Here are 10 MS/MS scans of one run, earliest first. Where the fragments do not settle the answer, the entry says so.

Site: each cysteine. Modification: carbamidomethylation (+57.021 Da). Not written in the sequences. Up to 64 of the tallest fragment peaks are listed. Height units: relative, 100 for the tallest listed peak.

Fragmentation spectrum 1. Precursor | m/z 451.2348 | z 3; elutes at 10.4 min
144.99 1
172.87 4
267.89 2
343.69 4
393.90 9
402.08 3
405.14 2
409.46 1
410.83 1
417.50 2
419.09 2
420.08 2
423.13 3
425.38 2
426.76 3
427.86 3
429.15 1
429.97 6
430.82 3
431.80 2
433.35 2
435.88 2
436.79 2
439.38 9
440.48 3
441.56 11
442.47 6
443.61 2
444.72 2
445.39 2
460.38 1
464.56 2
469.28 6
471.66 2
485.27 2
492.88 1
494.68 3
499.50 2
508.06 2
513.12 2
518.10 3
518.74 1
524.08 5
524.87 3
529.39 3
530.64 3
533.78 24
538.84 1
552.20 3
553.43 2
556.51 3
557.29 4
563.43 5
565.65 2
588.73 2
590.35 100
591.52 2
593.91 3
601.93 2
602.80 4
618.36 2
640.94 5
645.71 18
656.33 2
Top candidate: ATLEQNQKYEK [0.99]
PTMs: none; Calculated monoisotopic mass: 1350.6779 Da; Backbone bonds with an ion: 5 of 10; Residues whose order the peaks leave open: Q5-K8, Y9-K11
Fragment matches:
144.99 1 ?
172.87 4 ?
267.89 2 ?
343.69 4 ?
393.90 9 ?
402.08 3 ?
405.14 2 ?
409.46 1 ?
410.83 1 ?
417.50 2 ?
419.09 2 ?
420.08 2 ?
423.13 3 ?
425.38 2 ?
426.76 3 ?
427.86 3 ?
429.15 1 ?
429.97 6 ?
430.82 3 ?
431.80 2 ?
433.35 2 ?
435.88 2 ?
436.79 2 ?
439.38 9 y3
440.48 3 y3 M+1
441.56 11 ?
442.47 6 ?
443.61 2 ?
444.72 2 ?
445.39 2 ?
460.38 1 ?
464.56 2 ?
469.28 6 y7++
471.66 2 ?
485.27 2 ?
492.88 1 ?
494.68 3 ?
499.50 2 ?
508.06 2 ?
513.12 2 ?
518.10 3 ?
518.74 1 ?
524.08 5 ?
524.87 3 ?
529.39 3 ?
530.64 3 ?
533.78 24 y8++
538.84 1 ?
552.20 3 ?
553.43 2 ?
556.51 3 ?
557.29 4 ?
563.43 5 ?
565.65 2 ?
588.73 2 ?
590.35 100 y9++
591.52 2 ?
593.91 3 ?
601.93 2 ?
602.80 4 ?
618.36 2 ?
640.94 5 y10++
645.71 18 ?
656.33 2 ?

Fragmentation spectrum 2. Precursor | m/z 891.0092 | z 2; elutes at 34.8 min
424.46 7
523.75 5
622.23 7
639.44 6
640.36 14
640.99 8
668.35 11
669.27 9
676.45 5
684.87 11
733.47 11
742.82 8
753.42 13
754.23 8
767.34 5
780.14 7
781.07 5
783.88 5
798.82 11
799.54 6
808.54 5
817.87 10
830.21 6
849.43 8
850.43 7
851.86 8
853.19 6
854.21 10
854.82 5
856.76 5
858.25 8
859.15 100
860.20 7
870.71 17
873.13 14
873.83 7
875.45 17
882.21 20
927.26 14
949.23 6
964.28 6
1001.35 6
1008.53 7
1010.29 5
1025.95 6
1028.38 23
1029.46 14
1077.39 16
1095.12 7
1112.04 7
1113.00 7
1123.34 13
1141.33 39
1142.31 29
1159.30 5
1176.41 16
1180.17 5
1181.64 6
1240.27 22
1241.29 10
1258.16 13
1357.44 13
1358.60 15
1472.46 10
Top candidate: AILDKVLTM[Oxidation]GTVVNYK [0.99]
PTMs: oxidation on M9; Calculated monoisotopic mass: 1779.9805 Da; Backbone bonds with an ion: 10 of 15; Residues whose order the peaks leave open: A1-I2, L3-D4, G10-T11, N14-Y15
Fragment matches:
424.46 7 ?
523.75 5 ?
622.23 7 ?
639.44 6 ?
640.36 14 b6
640.99 8 ?
668.35 11 ?
669.27 9 ?
676.45 5 ?
684.87 11 y12++
733.47 11 ?
742.82 8 ?
753.42 13 b7
754.23 8 b7 M+1
767.34 5 ?
780.14 7 y7
781.07 5 ?
783.88 5 ?
798.82 11 y14++
799.54 6 ?
808.54 5 ?
817.87 10 b15++
830.21 6 ?
849.43 8 ?
850.43 7 ?
851.86 8 ?
853.19 6 ?
854.21 10 b8
854.82 5 ?
856.76 5 ?
858.25 8 ?
859.15 100 ?
860.20 7 ?
870.71 17 ?
873.13 14 ?
873.83 7 ?
875.45 17 ?
882.21 20 ?
927.26 14 y8
949.23 6 ?
964.28 6 ?
1001.35 6 b9
1008.53 7 ?
1010.29 5 y9-H2O
1025.95 6 ?
1028.38 23 y9
1029.46 14 y9 M+1
1077.39 16 ?
1095.12 7 ?
1112.04 7 ?
1113.00 7 ?
1123.34 13 y10-H2O
1141.33 39 y10
1142.31 29 y10 M+1
1159.30 5 b11
1176.41 16 ?
1180.17 5 ?
1181.64 6 ?
1240.27 22 y11
1241.29 10 y11 M+1
1258.16 13 ?
1357.44 13 b13
1358.60 15 ?
1472.46 10 ?

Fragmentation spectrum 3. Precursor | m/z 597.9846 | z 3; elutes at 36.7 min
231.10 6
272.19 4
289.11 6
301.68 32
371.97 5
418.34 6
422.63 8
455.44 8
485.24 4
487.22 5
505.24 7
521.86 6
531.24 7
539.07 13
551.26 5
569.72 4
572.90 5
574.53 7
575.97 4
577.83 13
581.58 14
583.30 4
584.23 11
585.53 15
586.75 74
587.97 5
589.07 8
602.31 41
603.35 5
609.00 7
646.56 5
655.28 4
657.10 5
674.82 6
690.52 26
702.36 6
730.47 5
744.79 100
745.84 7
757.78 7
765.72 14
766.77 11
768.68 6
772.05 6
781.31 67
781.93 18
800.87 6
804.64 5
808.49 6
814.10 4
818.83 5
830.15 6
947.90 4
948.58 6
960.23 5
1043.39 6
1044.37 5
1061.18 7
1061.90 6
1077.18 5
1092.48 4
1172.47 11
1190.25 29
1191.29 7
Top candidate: VMTFKIVELEPSENR [0.99]
PTMs: none; Calculated monoisotopic mass: 1790.9237 Da; Backbone bonds with an ion: 7 of 14; Residues whose order the peaks leave open: V1-M2, T3-F4, K5-E8, S12-E13, N14-R15
Fragment matches:
231.10 6 b2
272.19 4 ?
289.11 6 y2
301.68 32 y5++
371.97 5 ?
418.34 6 ?
422.63 8 y7++
455.44 8 ?
485.24 4 ?
487.22 5 ?
505.24 7 y4
521.86 6 ?
531.24 7 b9++
539.07 13 ?
551.26 5 ?
569.72 4 ?
572.90 5 ?
574.53 7 ?
575.97 4 ?
577.83 13 ?
581.58 14 ?
583.30 4 ?
584.23 11 y10-H2O++ or y5-H2O
585.53 15 ?
586.75 74 b10-H2O++
587.97 5 ?
589.07 8 b5-H2O
602.31 41 y5
603.35 5 y5 M+1
609.00 7 ?
646.56 5 ?
655.28 4 ?
657.10 5 y11++
674.82 6 ?
690.52 26 ?
702.36 6 ?
730.47 5 ?
744.79 100 ?
745.84 7 ?
757.78 7 ?
765.72 14 ?
766.77 11 ?
768.68 6 ?
772.05 6 ?
781.31 67 y13++
781.93 18 ?
800.87 6 ?
804.64 5 ?
808.49 6 ?
814.10 4 ?
818.83 5 ?
830.15 6 ?
947.90 4 ?
948.58 6 ?
960.23 5 ?
1043.39 6 b9-H2O
1044.37 5 b9-H2O M+1
1061.18 7 ?
1061.90 6 ?
1077.18 5 ?
1092.48 4 ?
1172.47 11 b10-H2O
1190.25 29 b10
1191.29 7 b10 M+1

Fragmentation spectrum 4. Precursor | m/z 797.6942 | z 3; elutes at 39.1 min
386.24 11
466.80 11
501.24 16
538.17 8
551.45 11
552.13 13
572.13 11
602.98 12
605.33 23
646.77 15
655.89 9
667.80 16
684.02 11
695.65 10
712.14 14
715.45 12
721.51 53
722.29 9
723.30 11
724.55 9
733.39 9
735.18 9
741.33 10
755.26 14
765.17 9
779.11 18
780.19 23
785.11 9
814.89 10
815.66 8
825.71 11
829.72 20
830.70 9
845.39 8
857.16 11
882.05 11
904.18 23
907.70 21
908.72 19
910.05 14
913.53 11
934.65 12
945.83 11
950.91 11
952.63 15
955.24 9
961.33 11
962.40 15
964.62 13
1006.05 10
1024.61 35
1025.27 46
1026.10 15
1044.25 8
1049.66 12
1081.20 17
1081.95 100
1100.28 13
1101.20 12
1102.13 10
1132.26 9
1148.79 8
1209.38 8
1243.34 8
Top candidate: NDYALANFDGTPTFEYADPNR [0.99]
PTMs: none; Calculated monoisotopic mass: 2390.0451 Da; Backbone bonds with an ion: 7 of 20; Residues whose order the peaks leave open: N1-D2, Y3-A4, L5-D9, P12-A17, P19-R21
Fragment matches:
386.24 11 y3
466.80 11 ?
501.24 16 y4
538.17 8 ?
551.45 11 ?
552.13 13 ?
572.13 11 ?
602.98 12 ?
605.33 23 y10++
646.77 15 ?
655.89 9 y11++
667.80 16 ?
684.02 11 ?
695.65 10 ?
712.14 14 ?
715.45 12 ?
721.51 53 ?
722.29 9 ?
723.30 11 ?
724.55 9 ?
733.39 9 ?
735.18 9 ?
741.33 10 ?
755.26 14 ?
765.17 9 ?
779.11 18 ?
780.19 23 ?
785.11 9 ?
814.89 10 ?
815.66 8 ?
825.71 11 ?
829.72 20 ?
830.70 9 ?
845.39 8 ?
857.16 11 ?
882.05 11 ?
904.18 23 ?
907.70 21 ?
908.72 19 ?
910.05 14 ?
913.53 11 ?
934.65 12 ?
945.83 11 ?
950.91 11 ?
952.63 15 ?
955.24 9 ?
961.33 11 ?
962.40 15 ?
964.62 13 y17++
1006.05 10 ?
1024.61 35 b9
1025.27 46 ?
1026.10 15 ?
1044.25 8 ?
1049.66 12 ?
1081.20 17 ?
1081.95 100 y19++
1100.28 13 ?
1101.20 12 ?
1102.13 10 ?
1132.26 9 ?
1148.79 8 ?
1209.38 8 ?
1243.34 8 ?

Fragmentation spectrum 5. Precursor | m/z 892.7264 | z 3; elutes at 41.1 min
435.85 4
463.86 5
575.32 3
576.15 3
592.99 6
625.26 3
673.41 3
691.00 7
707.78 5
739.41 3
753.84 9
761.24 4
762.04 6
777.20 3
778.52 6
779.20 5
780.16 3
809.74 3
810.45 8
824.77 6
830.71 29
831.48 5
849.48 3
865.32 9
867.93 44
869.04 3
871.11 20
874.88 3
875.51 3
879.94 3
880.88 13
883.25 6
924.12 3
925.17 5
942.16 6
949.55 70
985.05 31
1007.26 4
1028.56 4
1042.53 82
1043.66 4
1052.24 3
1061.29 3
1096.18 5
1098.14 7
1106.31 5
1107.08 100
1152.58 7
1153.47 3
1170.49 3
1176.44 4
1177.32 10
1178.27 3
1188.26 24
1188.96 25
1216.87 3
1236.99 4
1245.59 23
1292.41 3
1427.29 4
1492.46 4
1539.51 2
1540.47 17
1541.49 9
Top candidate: GENYEDAYDITYDVFAANPHM[Oxidation]PK [0.99]
PTMs: oxidation on M21; Calculated monoisotopic mass: 2675.1486 Da; Backbone bonds with an ion: 11 of 22; Residues whose order the peaks leave open: G1-E2, D9-I10, T11-V14, F15-A17, P19-K23
Fragment matches:
435.85 4 ?
463.86 5 ?
575.32 3 ?
576.15 3 ?
592.99 6 ?
625.26 3 y5
673.41 3 ?
691.00 7 ?
707.78 5 ?
739.41 3 y6
753.84 9 y13++
761.24 4 b7-H2O
762.04 6 ?
777.20 3 ?
778.52 6 ?
779.20 5 b7
780.16 3 ?
809.74 3 ?
810.45 8 ?
824.77 6 ?
830.71 29 y21+++
831.48 5 ?
849.48 3 ?
865.32 9 ?
867.93 44 y15++
869.04 3 ?
871.11 20 ?
874.88 3 ?
875.51 3 ?
879.94 3 ?
880.88 13 ?
883.25 6 ?
924.12 3 ?
925.17 5 ?
942.16 6 ?
949.55 70 y16++
985.05 31 y17++
1007.26 4 ?
1028.56 4 y9
1042.53 82 y18++
1043.66 4 ?
1052.24 3 ?
1061.29 3 ?
1096.18 5 ?
1098.14 7 ?
1106.31 5 ?
1107.08 100 y19++
1152.58 7 ?
1153.47 3 ?
1170.49 3 b10
1176.44 4 ?
1177.32 10 ?
1178.27 3 ?
1188.26 24 ?
1188.96 25 y20++
1216.87 3 ?
1236.99 4 ?
1245.59 23 y21++
1292.41 3 ?
1427.29 4 ?
1492.46 4 ?
1539.51 2 ?
1540.47 17 ?
1541.49 9 ?

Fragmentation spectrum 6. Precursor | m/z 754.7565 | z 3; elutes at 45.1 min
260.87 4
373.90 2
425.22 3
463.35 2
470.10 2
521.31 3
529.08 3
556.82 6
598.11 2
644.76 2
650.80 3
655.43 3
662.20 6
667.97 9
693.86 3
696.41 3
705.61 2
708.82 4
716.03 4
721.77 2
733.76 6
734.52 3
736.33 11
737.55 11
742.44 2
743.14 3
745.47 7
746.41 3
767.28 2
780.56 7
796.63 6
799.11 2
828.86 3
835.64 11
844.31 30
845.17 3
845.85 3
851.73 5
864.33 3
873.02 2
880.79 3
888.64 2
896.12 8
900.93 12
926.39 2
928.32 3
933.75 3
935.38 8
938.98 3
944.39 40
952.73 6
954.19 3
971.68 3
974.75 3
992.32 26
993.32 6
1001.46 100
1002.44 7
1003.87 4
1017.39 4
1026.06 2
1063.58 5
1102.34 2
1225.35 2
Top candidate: FINSLQEAATATDLALKVTQK [0.90]
PTMs: none; Calculated monoisotopic mass: 2261.2267 Da; Backbone bonds with an ion: 5 of 20; Residues whose order the peaks leave open: F1-I2, Q6-A9, T10-K21
Fragment matches:
260.87 4 b2
373.90 2 ?
425.22 3 ?
463.35 2 ?
470.10 2 ?
521.31 3 ?
529.08 3 ?
556.82 6 ?
598.11 2 ?
644.76 2 y12++
650.80 3 ?
655.43 3 ?
662.20 6 ?
667.97 9 y19+++
693.86 3 ?
696.41 3 ?
705.61 2 ?
708.82 4 ?
716.03 4 ?
721.77 2 ?
733.76 6 ?
734.52 3 ?
736.33 11 ?
737.55 11 ?
742.44 2 ?
743.14 3 ?
745.47 7 ?
746.41 3 ?
767.28 2 ?
780.56 7 ?
796.63 6 ?
799.11 2 ?
828.86 3 ?
835.64 11 y16-H2O++ or y16-NH3++
844.31 30 y16++
845.17 3 ?
845.85 3 ?
851.73 5 ?
864.33 3 ?
873.02 2 ?
880.79 3 ?
888.64 2 ?
896.12 8 ?
900.93 12 y17++
926.39 2 ?
928.32 3 ?
933.75 3 ?
935.38 8 ?
938.98 3 ?
944.39 40 y18++
952.73 6 ?
954.19 3 ?
971.68 3 ?
974.75 3 ?
992.32 26 y19-H2O++
993.32 6 ?
1001.46 100 y19++
1002.44 7 ?
1003.87 4 ?
1017.39 4 ?
1026.06 2 ?
1063.58 5 ?
1102.34 2 ?
1225.35 2 ?

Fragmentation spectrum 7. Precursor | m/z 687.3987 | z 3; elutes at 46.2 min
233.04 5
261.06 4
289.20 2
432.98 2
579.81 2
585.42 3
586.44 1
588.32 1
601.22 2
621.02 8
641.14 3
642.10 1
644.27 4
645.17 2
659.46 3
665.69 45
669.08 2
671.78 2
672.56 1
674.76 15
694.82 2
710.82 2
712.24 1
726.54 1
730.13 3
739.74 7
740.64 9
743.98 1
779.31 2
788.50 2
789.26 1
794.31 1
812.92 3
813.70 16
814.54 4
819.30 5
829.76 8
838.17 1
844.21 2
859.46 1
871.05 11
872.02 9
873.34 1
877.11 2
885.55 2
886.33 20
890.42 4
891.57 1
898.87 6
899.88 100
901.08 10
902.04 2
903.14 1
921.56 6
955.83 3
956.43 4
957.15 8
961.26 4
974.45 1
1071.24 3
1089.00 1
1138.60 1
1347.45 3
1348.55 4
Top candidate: ALISVSDKTGVVAFAQALAAK [0.99]
PTMs: none; Calculated monoisotopic mass: 2059.1677 Da; Backbone bonds with an ion: 4 of 20; Residues whose order the peaks leave open: A1-V12, F14-L18
Fragment matches:
233.04 5 ?
261.06 4 ?
289.20 2 y3
432.98 2 ?
579.81 2 ?
585.42 3 ?
586.44 1 ?
588.32 1 ?
601.22 2 ?
621.02 8 b13++
641.14 3 ?
642.10 1 ?
644.27 4 ?
645.17 2 ?
659.46 3 ?
665.69 45 ?
669.08 2 ?
671.78 2 ?
672.56 1 ?
674.76 15 ?
694.82 2 ?
710.82 2 ?
712.24 1 ?
726.54 1 ?
730.13 3 ?
739.74 7 ?
740.64 9 ?
743.98 1 ?
779.31 2 ?
788.50 2 ?
789.26 1 ?
794.31 1 ?
812.92 3 ?
813.70 16 ?
814.54 4 ?
819.30 5 y8
829.76 8 ?
838.17 1 ?
844.21 2 ?
859.46 1 ?
871.05 11 ?
872.02 9 ?
873.34 1 ?
877.11 2 ?
885.55 2 ?
886.33 20 b18++
890.42 4 y9
891.57 1 y9 M+1
898.87 6 ?
899.88 100 ?
901.08 10 ?
902.04 2 ?
903.14 1 ?
921.56 6 ?
955.83 3 ?
956.43 4 ?
957.15 8 b20++
961.26 4 ?
974.45 1 ?
1071.24 3 ?
1089.00 1 ?
1138.60 1 ?
1347.45 3 ?
1348.55 4 ?

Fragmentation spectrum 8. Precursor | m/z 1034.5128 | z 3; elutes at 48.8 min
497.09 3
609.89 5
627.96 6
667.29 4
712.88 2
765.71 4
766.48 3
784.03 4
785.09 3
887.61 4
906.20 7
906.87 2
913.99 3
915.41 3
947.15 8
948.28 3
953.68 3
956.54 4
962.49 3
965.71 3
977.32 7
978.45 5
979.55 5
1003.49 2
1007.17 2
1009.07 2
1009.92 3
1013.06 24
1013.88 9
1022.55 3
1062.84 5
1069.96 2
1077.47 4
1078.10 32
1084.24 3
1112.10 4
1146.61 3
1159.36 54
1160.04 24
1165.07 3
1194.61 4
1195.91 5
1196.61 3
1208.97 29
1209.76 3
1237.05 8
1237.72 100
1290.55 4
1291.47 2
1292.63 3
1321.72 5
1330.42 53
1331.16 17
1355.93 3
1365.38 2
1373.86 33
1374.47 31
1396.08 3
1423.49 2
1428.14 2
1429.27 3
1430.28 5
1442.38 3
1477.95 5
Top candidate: GLALSWGVYPFVTEKPDSTDEM[Oxidation]MELAAK [0.45] or GLALSWGVYPFVTEKPDSTDEMM[Oxidation]ELAAK [0.40]
Positional isomers that this scan does not fully resolve.
Fragment matches (top candidate):
497.09 3 ?
609.89 5 ?
627.96 6 ?
667.29 4 ?
712.88 2 ?
765.71 4 ?
766.48 3 ?
784.03 4 ?
785.09 3 ?
887.61 4 ?
906.20 7 ?
906.87 2 ?
913.99 3 ?
915.41 3 ?
947.15 8 y17-H2O++
948.28 3 ?
953.68 3 ?
956.54 4 ?
962.49 3 ?
965.71 3 ?
977.32 7 ?
978.45 5 ?
979.55 5 ?
1003.49 2 ?
1007.17 2 ?
1009.07 2 ?
1009.92 3 ?
1013.06 24 ?
1013.88 9 ?
1022.55 3 ?
1062.84 5 ?
1069.96 2 ?
1077.47 4 ?
1078.10 32 y19++
1084.24 3 ?
1112.10 4 ?
1146.61 3 ?
1159.36 54 y20++
1160.04 24 ?
1165.07 3 ?
1194.61 4 ?
1195.91 5 ?
1196.61 3 ?
1208.97 29 y21++
1209.76 3 ?
1237.05 8 ?
1237.72 100 y22++
1290.55 4 b12
1291.47 2 b12 M+1
1292.63 3 ?
1321.72 5 ?
1330.42 53 y23++
1331.16 17 ?
1355.93 3 ?
1365.38 2 ?
1373.86 33 ?
1374.47 31 y24++
1396.08 3 ?
1423.49 2 ?
1428.14 2 ?
1429.27 3 ?
1430.28 5 ?
1442.38 3 ?
1477.95 5 ?

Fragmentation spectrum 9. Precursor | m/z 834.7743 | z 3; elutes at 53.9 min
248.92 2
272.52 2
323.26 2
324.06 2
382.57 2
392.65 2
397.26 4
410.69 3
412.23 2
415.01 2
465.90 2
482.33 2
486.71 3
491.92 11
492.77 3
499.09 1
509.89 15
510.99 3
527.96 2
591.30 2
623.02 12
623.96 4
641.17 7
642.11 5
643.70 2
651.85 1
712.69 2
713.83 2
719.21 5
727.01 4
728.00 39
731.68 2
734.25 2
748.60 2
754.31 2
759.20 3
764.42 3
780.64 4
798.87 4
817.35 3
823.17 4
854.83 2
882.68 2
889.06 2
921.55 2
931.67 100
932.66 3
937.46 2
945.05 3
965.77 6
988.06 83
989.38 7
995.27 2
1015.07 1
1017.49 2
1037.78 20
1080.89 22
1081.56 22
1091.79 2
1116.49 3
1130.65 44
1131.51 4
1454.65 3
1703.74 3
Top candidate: EIVSVIPEEFIVDGFDGIRDPR [0.99]
PTMs: none; Calculated monoisotopic mass: 2501.2802 Da; Backbone bonds with an ion: 7 of 21; Residues whose order the peaks leave open: E1-I2, P7-G14, D16-R22
Fragment matches:
248.92 2 ?
272.52 2 ?
323.26 2 ?
324.06 2 ?
382.57 2 ?
392.65 2 ?
397.26 4 ?
410.69 3 ?
412.23 2 ?
415.01 2 y7++
465.90 2 ?
482.33 2 ?
486.71 3 ?
491.92 11 ?
492.77 3 ?
499.09 1 ?
509.89 15 ?
510.99 3 ?
527.96 2 ?
591.30 2 ?
623.02 12 ?
623.96 4 ?
641.17 7 ?
642.11 5 ?
643.70 2 ?
651.85 1 ?
712.69 2 ?
713.83 2 ?
719.21 5 ?
727.01 4 b13-H2O++
728.00 39 ?
731.68 2 ?
734.25 2 ?
748.60 2 ?
754.31 2 ?
759.20 3 ?
764.42 3 b14++
780.64 4 ?
798.87 4 ?
817.35 3 ?
823.17 4 ?
854.83 2 ?
882.68 2 ?
889.06 2 ?
921.55 2 ?
931.67 100 y16++
932.66 3 ?
937.46 2 ?
945.05 3 ?
965.77 6 ?
988.06 83 y17++
989.38 7 ?
995.27 2 ?
1015.07 1 ?
1017.49 2 ?
1037.78 20 y18++
1080.89 22 y19++
1081.56 22 ?
1091.79 2 ?
1116.49 3 ?
1130.65 44 y20++
1131.51 4 ?
1454.65 3 ?
1703.74 3 ?

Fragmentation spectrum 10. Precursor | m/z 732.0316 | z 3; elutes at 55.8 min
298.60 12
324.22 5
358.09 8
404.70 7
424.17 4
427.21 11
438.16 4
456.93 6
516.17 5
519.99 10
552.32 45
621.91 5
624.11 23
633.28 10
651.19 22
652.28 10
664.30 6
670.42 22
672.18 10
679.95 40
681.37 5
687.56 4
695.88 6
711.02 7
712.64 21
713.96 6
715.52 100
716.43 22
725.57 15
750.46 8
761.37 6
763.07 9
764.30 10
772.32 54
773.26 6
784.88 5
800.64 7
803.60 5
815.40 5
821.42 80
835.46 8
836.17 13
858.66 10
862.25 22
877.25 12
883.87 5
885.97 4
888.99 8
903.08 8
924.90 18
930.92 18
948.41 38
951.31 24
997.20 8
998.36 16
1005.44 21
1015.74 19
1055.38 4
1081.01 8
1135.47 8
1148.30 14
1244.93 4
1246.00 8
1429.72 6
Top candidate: AINECTTVEEVIALVEEM[Oxidation]K [0.99]
PTMs: oxidation on M18; Calculated monoisotopic mass: 2193.0545 Da; Backbone bonds with an ion: 8 of 18; Residues whose order the peaks leave open: A1-I2, N3-E4, C5-V11, M18-K19
Fragment matches:
298.60 12 ?
324.22 5 ?
358.09 8 ?
404.70 7 ?
424.17 4 ?
427.21 11 ?
438.16 4 ?
456.93 6 ?
516.17 5 ?
519.99 10 ?
552.32 45 y4
621.91 5 ?
624.11 23 b11++
633.28 10 y5-H2O
651.19 22 y5
652.28 10 y5 M+1
664.30 6 ?
670.42 22 ?
672.18 10 b6-NH3
679.95 40 b12++
681.37 5 ?
687.56 4 ?
695.88 6 ?
711.02 7 ?
712.64 21 ?
713.96 6 ?
715.52 100 b13++
716.43 22 ?
725.57 15 ?
750.46 8 ?
761.37 6 ?
763.07 9 ?
764.30 10 y6
772.32 54 b14++
773.26 6 ?
784.88 5 ?
800.64 7 ?
803.60 5 ?
815.40 5 ?
821.42 80 b15++
835.46 8 y7
836.17 13 ?
858.66 10 ?
862.25 22 ?
877.25 12 ?
883.87 5 y15++
885.97 4 ?
888.99 8 ?
903.08 8 ?
924.90 18 ?
930.92 18 ?
948.41 38 y8
951.31 24 b17++
997.20 8 ?
998.36 16 ?
1005.44 21 y17++
1015.74 19 ?
1055.38 4 ?
1081.01 8 ?
1135.47 8 ?
1148.30 14 ?
1244.93 4 ?
1246.00 8 ?
1429.72 6 ?

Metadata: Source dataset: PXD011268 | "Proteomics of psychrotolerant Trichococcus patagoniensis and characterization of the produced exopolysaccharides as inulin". The origin of the sample is Trichococcus patagoniensis. Experimental condition: strain: DSM 18806T; material: cells; treatment: growth at 0 °C; extract: French press lysate, in-gel tryptic digest; fraction: gel slice b. The protease used was trypsin. Acquired on LTQ Orbitrap with CID. Low-resolution MS/MS; allow 0.5 m/z on fragment masses.